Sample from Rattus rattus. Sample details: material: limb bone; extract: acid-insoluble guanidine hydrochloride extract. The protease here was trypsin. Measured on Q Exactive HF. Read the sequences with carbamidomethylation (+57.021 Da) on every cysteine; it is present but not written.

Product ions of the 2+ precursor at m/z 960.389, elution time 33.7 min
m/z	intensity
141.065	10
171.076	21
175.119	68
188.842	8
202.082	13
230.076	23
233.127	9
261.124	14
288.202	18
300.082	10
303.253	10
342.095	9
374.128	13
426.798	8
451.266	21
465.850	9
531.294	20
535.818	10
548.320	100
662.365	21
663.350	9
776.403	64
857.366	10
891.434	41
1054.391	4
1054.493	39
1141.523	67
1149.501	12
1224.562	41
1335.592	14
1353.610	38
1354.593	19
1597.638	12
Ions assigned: 175.119 [y1], 288.202 [y2], 451.266 [y3], 548.320 [y4], 662.365 [y5], 776.403 [y6], 891.434 [y7], 1054.493 [y8], 1141.523 [y9], 374.128 [b4], 531.294 [y4-NH3], 1224.562 [y10-CH4SO], 1353.610 [y11-CH4SO], 202.082 [SN internal], 230.076 [ND internal], 233.127 [PY-CO internal], 261.124 [PY internal]
Candidate peptides:
1. GSNDEEM(ox)SYDNNPYIR [confident]
Molecular formula: C78H114N22O33S; Monoisotopic mass: 1918.7639 Da; Explained intensity: 78%; Backbone bonds with an ion: 10 of 15; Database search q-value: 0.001; Observed mass: 1918.763 Da; Residues the ladder does not order: G1-D4, E5-M7